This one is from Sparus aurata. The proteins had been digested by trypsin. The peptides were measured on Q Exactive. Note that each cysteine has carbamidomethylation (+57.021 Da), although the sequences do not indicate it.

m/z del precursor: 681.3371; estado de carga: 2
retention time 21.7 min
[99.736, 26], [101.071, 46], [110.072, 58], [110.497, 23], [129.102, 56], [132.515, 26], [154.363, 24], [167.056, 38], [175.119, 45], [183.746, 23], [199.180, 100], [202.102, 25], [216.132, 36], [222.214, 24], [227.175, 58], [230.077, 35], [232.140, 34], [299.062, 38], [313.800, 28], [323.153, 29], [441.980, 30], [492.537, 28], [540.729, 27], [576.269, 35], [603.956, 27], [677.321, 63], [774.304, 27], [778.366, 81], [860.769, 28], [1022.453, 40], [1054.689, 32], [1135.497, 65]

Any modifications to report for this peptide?
No reportable modification.

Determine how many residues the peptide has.
12 residues.

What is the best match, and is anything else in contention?
ILNDQTTTNEGR
Probability correct: 0.99

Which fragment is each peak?
Q immonium 101.071
y1 175.119
a2 199.180
b2 227.175
y2 232.140
y5 576.269
y6 677.321
y7 778.366
y10 1135.497

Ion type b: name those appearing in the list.
b2.